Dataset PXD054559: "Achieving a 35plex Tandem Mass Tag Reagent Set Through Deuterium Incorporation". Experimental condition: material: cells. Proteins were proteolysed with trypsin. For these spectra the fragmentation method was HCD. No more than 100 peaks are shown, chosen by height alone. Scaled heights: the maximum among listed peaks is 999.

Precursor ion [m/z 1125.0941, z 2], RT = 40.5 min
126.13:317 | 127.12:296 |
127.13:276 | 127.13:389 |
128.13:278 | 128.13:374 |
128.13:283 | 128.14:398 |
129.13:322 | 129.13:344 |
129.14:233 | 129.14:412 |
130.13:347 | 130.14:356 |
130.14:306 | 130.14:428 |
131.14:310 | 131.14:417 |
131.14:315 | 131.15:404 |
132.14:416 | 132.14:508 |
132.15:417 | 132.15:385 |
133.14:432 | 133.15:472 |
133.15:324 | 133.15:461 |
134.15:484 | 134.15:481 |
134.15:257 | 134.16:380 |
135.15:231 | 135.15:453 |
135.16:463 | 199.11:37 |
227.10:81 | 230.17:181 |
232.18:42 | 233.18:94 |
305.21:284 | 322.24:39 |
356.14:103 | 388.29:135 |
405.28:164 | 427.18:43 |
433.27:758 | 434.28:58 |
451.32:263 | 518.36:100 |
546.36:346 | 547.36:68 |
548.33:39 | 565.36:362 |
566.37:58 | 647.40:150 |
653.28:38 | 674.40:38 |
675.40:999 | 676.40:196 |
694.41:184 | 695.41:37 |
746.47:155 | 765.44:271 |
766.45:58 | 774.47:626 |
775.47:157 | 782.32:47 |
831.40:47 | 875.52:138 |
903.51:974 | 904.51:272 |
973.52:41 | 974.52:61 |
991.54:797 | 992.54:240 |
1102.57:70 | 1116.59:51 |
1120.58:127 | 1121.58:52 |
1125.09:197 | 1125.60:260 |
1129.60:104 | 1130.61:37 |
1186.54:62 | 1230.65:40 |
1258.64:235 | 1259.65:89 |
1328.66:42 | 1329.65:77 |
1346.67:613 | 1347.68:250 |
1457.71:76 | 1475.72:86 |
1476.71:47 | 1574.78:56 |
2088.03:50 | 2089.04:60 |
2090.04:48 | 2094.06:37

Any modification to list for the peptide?
The answer is yes: a TMTpro tag on the N-terminus and a TMTpro tag on K14.

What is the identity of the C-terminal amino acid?
Lysine [K].

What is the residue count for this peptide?
Residue count: 14.

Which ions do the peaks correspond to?
451.32 [y1], 565.36 [y2], 694.41 [y3], 765.44 [y4], 991.54 [y6], 1120.58 [y7], 1346.67 [y9], 1475.72 [y10], 1574.78 [y11], 433.27 [b1], 546.36 [b2], 675.40 [b3], 774.47 [b4], 903.51 [b5], 1129.60 [b7], 1258.64 [b8], 548.33 [y2-NH3], 973.52 [y6-H2O], 974.52 [y6-NH3], 1102.57 [y7-H2O], 1328.66 [y9-H2O], 1329.65 [y9-NH3], 1457.71 [y10-H2O], 405.28 [a1], 518.36 [a2], 647.40 [a3], 746.47 [a4], 875.52 [a5], 1230.65 [a8], 1116.59 [precursor-NH3^2], 1125.09 [precursor^2], 199.11 [int(EP-CO)], 227.10 [int(EP)], 356.14 [int(EPE)], 427.18 [int(EPEA)], 653.28 [int(PEEPEA)], 305.21 [intact tag], 126.13 [tag reporter], 127.12 [tag reporter], 127.13 [tag reporter], 127.13 [tag reporter], 128.13 [tag reporter], 128.13 [tag reporter], 128.13 [tag reporter], 128.14 [tag reporter], 129.13 [tag reporter], 129.13 [tag reporter], 129.14 [tag reporter], 129.14 [tag reporter], 130.13 [tag reporter], 130.14 [tag reporter], 130.14 [tag reporter], 130.14 [tag reporter], 131.14 [tag reporter], 131.14 [tag reporter], 131.14 [tag reporter], 131.15 [tag reporter], 132.14 [tag reporter], 132.14 [tag reporter], 132.15 [tag reporter], 132.15 [tag reporter], 133.14 [tag reporter], 133.15 [tag reporter], 133.15 [tag reporter], 133.15 [tag reporter], 134.15 [tag reporter], 134.15 [tag reporter], 134.15 [tag reporter], 134.16 [tag reporter], 135.15 [tag reporter], 135.15 [tag reporter], 135.16 [tag reporter], 434.28 [b1 M+1], 547.36 [b2 M+1], 566.37 [y2 M+1], 676.40 [b3 M+1], 695.41 [y3 M+1], 766.45 [y4 M+1], 775.47 [b4 M+1], 904.51 [b5 M+1], 992.54 [y6 M+1], 1121.58 [y7 M+1], 1125.60 [precursor^2 M+1], 1130.61 [b7 M+1], 1259.65 [b8 M+1], 1347.68 [y9 M+1], 1476.71 [y10 M+1]

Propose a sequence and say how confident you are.
[TMTpro]-QLEVEPEEPEAENK[TMTpro] - 0.99

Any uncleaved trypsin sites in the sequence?
The peptide contains none.

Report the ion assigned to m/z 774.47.
The peak at m/z 774.47 is b4: the first 4 residues (QLEV), charge 1+.

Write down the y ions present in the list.
y1, y2, y3, y4, y6, y7, y9, y10 and y11.

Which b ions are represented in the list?
b1, b2, b3, b4, b5, b7 and b8.